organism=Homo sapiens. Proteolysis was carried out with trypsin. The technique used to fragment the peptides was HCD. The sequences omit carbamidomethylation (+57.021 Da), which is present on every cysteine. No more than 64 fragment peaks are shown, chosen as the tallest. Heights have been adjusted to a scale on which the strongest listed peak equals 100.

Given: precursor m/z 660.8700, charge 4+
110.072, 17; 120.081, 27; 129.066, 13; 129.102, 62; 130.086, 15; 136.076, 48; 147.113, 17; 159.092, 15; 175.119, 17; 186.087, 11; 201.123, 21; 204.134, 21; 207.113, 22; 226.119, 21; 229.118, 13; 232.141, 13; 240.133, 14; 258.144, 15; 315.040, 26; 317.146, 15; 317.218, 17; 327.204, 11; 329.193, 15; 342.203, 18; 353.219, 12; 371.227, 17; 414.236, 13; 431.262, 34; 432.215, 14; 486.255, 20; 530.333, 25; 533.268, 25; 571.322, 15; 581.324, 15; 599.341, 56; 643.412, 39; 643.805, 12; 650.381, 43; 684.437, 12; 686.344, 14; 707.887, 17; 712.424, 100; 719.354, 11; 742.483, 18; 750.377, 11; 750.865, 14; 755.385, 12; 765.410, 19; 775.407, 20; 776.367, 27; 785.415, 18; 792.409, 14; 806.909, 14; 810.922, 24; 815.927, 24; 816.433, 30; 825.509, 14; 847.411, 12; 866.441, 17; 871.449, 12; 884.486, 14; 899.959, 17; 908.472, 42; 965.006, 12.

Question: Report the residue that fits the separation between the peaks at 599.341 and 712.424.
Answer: The gap equals 113.083 and corresponds to leucine or isoleucine (L/I), which has a residue mass of 113.084.

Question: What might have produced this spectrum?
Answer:
* KEIDLLLGQTDDTRYHVLVNLGK - 90%

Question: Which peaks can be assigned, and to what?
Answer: 110.072 imm H; 129.102 y1-H2O; 130.086 y1-NH3; 136.076 imm Y; 147.113 y1; 186.087 internal-GQ; 201.123 internal-ID-CO; 204.134 y2; 229.118 internal-ID; 240.133 b2-H2O; 258.144 b2; 317.218 y3; 327.204 internal-LVN; 342.203 internal-IDL; 353.219 b3-H2O; 371.227 b3; 414.236 y4-NH3; 431.262 y4; 486.255 b4; 530.333 y5; 581.324 b5-H2O; 599.341 b5; 643.412 y6; 650.381 y11^2; 707.887 y12^2; 712.424 b6; 742.483 y7; 765.410 y13^2; 775.407 b20^3; 815.927 y14^2; 816.433 y14^2 iso1; 825.509 b7; 871.449 y15-NH3^2; 899.959 y16-NH3^2; 908.472 y16^2; 965.006 y17^2

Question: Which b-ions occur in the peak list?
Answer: b2, b3, b4, b5, b6, b7 and b20.